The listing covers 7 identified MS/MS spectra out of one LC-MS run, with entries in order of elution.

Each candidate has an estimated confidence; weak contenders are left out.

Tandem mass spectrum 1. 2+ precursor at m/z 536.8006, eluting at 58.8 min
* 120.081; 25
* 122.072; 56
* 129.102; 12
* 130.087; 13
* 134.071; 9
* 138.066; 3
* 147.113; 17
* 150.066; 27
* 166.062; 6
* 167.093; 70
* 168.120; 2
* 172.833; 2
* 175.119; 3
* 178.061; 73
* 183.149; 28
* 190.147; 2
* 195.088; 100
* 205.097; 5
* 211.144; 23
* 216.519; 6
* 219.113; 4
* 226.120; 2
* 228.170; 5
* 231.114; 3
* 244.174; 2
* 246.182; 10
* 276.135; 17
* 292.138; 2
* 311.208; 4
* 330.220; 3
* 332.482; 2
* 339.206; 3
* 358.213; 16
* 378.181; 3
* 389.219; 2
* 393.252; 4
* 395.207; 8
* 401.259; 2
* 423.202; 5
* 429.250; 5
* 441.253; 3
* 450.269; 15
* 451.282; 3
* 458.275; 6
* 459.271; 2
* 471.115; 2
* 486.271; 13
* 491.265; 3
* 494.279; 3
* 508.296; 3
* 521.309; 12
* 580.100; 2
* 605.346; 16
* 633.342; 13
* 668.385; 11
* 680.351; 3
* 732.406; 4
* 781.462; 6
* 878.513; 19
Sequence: GHPLFAGFVK
Assignment confidence: confident
Theoretical neutral mass: 1071.5866 Da; Peptide ends: one end was not made by the enzyme; Order not fixed by the main ion series: G1-H2, L4-F5
Assignments: {"y1": 147.113, "y2": 246.182, "y3": 393.252, "y4": 450.269, "y5": 521.309, "y7": 781.462, "y8": 878.513, "b2": 195.088, "b3": 292.138, "b7": 680.351, "y1-H2O": 129.102, "y1-NH3": 130.087, "y2-H2O": 228.170, "a2": 167.093, "PL-CO internal": 183.149, "GF internal": 205.097, "PL internal": 211.144, "FA internal": 219.113, "FAG internal": 276.135, "PLF internal": 358.213, "LFAG internal": 389.219, "FAGF internal": 423.202, "PLFA internal": 429.250, "PLFAG internal": 486.271, "PLFAGF internal": 633.342, "F immonium": 120.081}

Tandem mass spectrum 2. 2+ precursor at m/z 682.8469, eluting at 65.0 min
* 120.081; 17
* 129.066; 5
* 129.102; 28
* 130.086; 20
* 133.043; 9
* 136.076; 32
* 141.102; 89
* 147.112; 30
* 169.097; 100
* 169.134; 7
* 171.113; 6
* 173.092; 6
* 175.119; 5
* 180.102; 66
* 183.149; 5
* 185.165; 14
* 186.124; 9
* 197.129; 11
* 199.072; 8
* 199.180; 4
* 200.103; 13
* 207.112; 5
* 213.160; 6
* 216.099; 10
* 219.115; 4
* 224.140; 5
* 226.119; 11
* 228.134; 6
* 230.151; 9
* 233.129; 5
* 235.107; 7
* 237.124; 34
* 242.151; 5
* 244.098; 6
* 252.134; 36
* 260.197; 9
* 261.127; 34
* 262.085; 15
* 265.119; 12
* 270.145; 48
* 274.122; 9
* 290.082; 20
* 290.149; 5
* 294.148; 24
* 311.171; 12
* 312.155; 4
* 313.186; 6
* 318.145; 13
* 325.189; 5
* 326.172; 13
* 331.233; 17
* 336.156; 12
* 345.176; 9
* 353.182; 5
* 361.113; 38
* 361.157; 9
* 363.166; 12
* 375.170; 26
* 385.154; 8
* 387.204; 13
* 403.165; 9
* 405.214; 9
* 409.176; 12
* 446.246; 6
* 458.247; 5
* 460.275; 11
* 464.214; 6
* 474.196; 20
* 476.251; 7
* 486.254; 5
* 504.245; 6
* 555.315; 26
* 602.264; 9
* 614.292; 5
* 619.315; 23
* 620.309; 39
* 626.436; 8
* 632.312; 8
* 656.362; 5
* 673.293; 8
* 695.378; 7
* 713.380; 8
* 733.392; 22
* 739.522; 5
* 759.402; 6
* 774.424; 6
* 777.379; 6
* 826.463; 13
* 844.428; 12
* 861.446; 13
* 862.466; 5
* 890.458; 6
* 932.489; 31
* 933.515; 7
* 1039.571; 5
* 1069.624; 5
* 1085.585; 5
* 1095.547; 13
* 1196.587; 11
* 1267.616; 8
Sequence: PATYAQIC[Carbamidomethyl]EAIK
Assignment confidence: confident
Theoretical neutral mass: 1363.6806 Da; Order not fixed by the main ion series: none
Assignments: {"y1": 147.112, "y2": 260.197, "y3": 331.233, "y4": 460.275, "y5": 620.309, "y6": 733.392, "y7": 861.446, "y8": 932.489, "y9": 1095.547, "y10": 1196.587, "y11": 1267.616, "b2": 169.097, "b3": 270.145, "b5": 504.245, "b6": 632.312, "y1-H2O": 129.102, "y1-NH3": 130.086, "y7-NH3": 844.428, "b3-H2O": 252.134, "b6-H2O": 614.292, "a2": 141.102, "a3": 242.151, "a5": 476.251, "AQI internal": 313.186, "ATY-H2O internal": 318.145, "ATY internal": 336.156, "YAQ internal": 363.166, "IC[Carbamidomethyl]E-H2O internal": 385.154, "IC[Carbamidomethyl]E internal": 403.165, "TYAQ internal": 464.214, "C(cam) immonium": 133.043, "Y immonium": 136.076}

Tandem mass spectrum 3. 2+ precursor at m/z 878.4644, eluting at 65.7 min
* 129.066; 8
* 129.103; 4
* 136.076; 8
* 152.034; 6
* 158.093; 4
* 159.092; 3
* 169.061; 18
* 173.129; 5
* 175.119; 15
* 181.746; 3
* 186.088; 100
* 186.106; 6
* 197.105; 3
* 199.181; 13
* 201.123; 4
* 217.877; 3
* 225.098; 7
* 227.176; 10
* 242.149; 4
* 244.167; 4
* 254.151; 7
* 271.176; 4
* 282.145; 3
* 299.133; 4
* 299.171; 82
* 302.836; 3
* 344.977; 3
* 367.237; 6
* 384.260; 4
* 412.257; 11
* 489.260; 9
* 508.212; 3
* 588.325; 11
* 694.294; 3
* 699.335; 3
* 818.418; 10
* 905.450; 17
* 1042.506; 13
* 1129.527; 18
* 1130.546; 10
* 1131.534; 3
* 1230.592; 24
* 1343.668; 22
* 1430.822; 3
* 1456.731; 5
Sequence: GQLILTSHSTEVWQR as its M+1 isotope
Assignment confidence: confident
Theoretical neutral mass: 1753.9111 Da; Order not fixed by the main ion series: G1-Q2, T10-E11, W13-Q14
Assignments: {"y1": 175.119, "y3": 489.260, "y4": 588.325, "y6": 818.418, "y7": 905.450, "y8": 1042.506, "y9": 1129.527, "y10": 1230.592, "y11": 1343.668, "b2": 186.088, "b3": 299.171, "b4": 412.257, "b2-NH3": 169.061, "b3-NH3": 282.145, "a2": 158.093, "a3": 271.176, "a4": 384.260, "SH-CO internal": 197.105, "LI-CO internal": 199.181, "SH internal": 225.098, "LI internal": 227.176, "QL internal": 242.149, "W immonium": 159.092}

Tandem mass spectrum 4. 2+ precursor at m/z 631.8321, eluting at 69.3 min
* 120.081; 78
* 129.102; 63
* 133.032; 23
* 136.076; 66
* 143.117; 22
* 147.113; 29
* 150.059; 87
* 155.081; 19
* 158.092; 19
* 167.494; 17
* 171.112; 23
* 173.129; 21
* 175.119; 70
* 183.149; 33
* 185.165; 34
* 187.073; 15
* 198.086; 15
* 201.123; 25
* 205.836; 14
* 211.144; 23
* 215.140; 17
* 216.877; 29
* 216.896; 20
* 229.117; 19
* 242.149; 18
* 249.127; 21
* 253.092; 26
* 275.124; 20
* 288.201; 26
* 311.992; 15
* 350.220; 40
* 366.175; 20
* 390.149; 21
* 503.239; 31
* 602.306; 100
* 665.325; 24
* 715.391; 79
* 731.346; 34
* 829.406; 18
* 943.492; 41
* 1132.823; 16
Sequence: LVHHDIIDAVM
Assignment confidence: confident
Theoretical neutral mass: 1261.6489 Da; Peptide ends: one end was not made by the enzyme; Order not fixed by the main ion series: L1-H3, H4-D5, I7-D8
Assignments: {"y1": 150.059, "y2": 249.127, "b3": 350.220, "b5": 602.306, "b6": 715.391, "b8": 943.492, "a2": 185.165, "HDI internal": 366.175, "HHDI internal": 503.239}

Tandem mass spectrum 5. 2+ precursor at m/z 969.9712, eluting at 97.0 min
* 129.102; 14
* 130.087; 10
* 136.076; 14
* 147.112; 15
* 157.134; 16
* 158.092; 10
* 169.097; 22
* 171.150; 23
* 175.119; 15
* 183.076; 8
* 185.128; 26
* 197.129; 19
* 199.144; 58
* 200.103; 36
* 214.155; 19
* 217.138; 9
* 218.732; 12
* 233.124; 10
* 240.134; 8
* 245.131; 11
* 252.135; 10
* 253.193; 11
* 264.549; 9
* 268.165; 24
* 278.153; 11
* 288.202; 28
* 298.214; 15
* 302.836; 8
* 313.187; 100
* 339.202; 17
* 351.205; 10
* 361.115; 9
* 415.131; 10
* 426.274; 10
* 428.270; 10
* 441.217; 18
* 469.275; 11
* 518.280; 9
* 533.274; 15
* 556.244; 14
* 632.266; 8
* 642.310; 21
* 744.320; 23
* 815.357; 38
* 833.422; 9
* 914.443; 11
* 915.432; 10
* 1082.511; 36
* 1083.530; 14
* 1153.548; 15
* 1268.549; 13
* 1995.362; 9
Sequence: IAQIMNDAPAVASTDYMK
Assignment confidence: confident
Theoretical neutral mass: 1937.9227 Da; Peptide ends: one end was not made by the enzyme; Order not fixed by the main ion series: I1-A2, M5-D7, P9-A10, S13-T14
Assignments: {"y1": 147.112, "y2": 278.153, "y3": 441.217, "y4": 556.244, "y6": 744.320, "y7": 815.357, "y8": 914.443, "y10": 1082.511, "y11": 1153.548, "b2": 185.128, "b3": 313.187, "b4": 426.274, "y1-H2O": 129.102, "y1-NH3": 130.087, "a2": 157.134, "APA internal": 240.134, "PAV internal": 268.165, "APAV internal": 339.202, "MND internal": 361.115, "Y immonium": 136.076}

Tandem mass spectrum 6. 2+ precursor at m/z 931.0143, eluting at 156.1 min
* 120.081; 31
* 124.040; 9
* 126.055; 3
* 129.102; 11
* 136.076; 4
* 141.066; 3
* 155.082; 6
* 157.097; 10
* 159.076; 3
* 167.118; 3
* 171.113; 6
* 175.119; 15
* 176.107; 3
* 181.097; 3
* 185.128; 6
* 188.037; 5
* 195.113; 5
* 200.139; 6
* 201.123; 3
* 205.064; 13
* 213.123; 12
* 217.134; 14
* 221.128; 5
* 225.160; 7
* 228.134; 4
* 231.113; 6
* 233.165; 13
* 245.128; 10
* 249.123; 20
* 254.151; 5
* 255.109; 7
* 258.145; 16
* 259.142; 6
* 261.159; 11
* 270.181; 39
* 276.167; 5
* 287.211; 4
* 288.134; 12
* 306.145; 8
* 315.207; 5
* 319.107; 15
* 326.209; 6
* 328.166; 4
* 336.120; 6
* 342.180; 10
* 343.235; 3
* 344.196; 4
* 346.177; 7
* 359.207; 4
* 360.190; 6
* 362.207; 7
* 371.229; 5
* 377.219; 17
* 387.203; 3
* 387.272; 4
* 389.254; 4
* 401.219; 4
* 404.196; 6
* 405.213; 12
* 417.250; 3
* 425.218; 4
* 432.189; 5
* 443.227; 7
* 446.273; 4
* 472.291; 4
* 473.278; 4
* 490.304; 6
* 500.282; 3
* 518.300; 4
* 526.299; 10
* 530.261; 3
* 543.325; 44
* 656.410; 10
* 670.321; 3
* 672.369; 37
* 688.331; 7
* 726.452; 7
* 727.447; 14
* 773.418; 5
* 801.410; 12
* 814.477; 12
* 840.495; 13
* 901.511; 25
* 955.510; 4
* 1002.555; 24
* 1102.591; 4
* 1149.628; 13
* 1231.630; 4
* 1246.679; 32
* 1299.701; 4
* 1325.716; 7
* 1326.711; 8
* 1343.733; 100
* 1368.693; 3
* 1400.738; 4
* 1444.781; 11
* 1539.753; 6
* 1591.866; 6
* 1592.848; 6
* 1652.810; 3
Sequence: GVIFTPPFTSSALPGITR
Assignment confidence: confident
Theoretical neutral mass: 1860.0145 Da; Peptide ends: one end was not made by the enzyme; Order not fixed by the main ion series: G1-V2
Assignments: {"y1": 175.119, "y2": 276.167, "y3": 389.254, "y4": 446.273, "y5": 543.325, "y6": 656.410, "y7": 727.447, "y8": 814.477, "y9": 901.511, "y10": 1002.555, "y11": 1149.628, "y12": 1246.679, "y13": 1343.733, "y13^2+": 672.369, "y14": 1444.781, "b2": 157.097, "b3": 270.181, "b4": 417.250, "b5": 518.300, "y2-NH3": 259.142, "y5-NH3": 526.299, "y13-H2O": 1325.716, "y13-NH3": 1326.711, "b5-H2O": 500.282, "a2": 129.102, "a5": 490.304, "SA-H2O internal": 141.066, "PG internal": 155.082, "SA internal": 159.076, "PP-CO internal": 167.118, "GI internal": 171.113, "AL internal": 185.128, "PP internal": 195.113, "PF-CO internal": 217.134, "FT-CO internal": 221.128, "FT-H2O internal": 231.113, "IF-CO internal": 233.165, "PF internal": 245.128, "FT internal": 249.123, "IF internal": 261.159, "FTP-H2O internal": 328.166, "PPF internal": 342.180, "IFT-H2O internal": 344.196, "FTP internal": 346.177, "IFT internal": 362.207, "FTPP internal": 443.227, "PPFTS internal": 530.261, "F immonium": 120.081}

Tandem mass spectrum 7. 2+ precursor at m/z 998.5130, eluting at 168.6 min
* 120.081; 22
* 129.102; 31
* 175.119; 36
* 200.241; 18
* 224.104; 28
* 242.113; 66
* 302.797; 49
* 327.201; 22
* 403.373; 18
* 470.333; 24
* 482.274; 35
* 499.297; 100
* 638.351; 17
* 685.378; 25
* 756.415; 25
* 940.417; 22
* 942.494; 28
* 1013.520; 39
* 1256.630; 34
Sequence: PSGLGNTLGWAWAWPLNR
Assignment confidence: probable
Theoretical neutral mass: 1995.0115 Da; Peptide ends: one end was not made by the enzyme; Order not fixed by the main ion series: P1-G3, L4-L8, G9-A11, P15-N17
Assignments: {"y1": 175.119, "y4": 499.297, "y5": 685.378, "y6": 756.415, "y7": 942.494, "y10": 1256.630, "b3": 242.113, "y4-NH3": 482.274, "b3-H2O": 224.104}

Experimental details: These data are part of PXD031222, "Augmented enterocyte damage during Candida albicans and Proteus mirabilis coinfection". Organisms in this study: Candida albicans and Proteus mirabilis HI4320. Sample conditions: strain: HI4320; medium: KBM cell culture medium; treatment: none (unconditioned medium); time: 5 h. Proteins were proteolysed with trypsin. The mass spectrometer was Q Exactive HF.